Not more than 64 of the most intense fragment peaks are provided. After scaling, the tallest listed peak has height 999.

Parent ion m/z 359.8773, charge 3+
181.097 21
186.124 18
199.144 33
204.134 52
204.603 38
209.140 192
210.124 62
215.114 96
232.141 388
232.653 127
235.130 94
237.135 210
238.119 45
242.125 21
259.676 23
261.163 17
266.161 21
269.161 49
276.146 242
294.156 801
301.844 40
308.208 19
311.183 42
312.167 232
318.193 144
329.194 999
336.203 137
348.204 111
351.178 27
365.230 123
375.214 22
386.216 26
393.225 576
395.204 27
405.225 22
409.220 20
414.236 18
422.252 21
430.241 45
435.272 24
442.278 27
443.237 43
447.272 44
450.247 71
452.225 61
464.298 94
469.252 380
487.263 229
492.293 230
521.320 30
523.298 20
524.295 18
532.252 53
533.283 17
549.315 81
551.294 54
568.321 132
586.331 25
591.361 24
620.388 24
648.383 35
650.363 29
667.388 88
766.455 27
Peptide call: GVHVVVGTPGR
Assignment confidence: 99%
Modified residues: none
Formula: C47H80N16O13
Calculated mass: 1076.6091 Da
Mass error: +0.9 ppm
Share of listed intensity explained: 78%
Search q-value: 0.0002
Protein: ATP-dependent RNA helicase DeaD (deaD-1, Q8KET5)
Residues: 146-156
Precursor neutral mass: 1076.610 Da
Order not fixed by the main ion series: G1-H3, G10-R11
Fragment annotation: 232.141 is y2+; 329.194 is y3+; 430.241 is y4+; 487.263 is y5+; 586.331 is y6+; 294.156 is b3+; 393.225 is b4+; 492.293 is b5+; 591.361 is b6+; 648.383 is b7+; 215.114 is y2-NH3+; 311.183 is y3-H2O+; 312.167 is y3-NH3+; 469.252 is y5-H2O+; 235.130 is y5-H2O++; 568.321 is y6-H2O+; 667.388 is y7-H2O+; 766.455 is y8-H2O+; 276.146 is b3-H2O+; 266.161 is a3+; 365.230 is a4+; 464.298 is a5+; 620.388 is a7+; 199.144 is int. VV; 209.140 is int. VH-CO; 237.135 is int. VH; 336.203 is int. VHV; 435.272 is int. VHVV

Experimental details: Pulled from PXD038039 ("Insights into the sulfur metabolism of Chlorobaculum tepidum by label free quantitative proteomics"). Sample species: Chlorobaculum tepidum TLS. Label-free proteomics of the green sulfur bacterium Chlorobaculum tepidum at different metabolic states: sulfur production (10 h), start (20 h) and end (40 h) of sulfur consumption after incubation. Whole cell lysates and purified extracellular sulfur globules were analysed. Sample details: material: extracellular sulfur globules; time: 40 hours post incubation. Digestion: trypsin. Tandem mass spectra were obtained by HCD.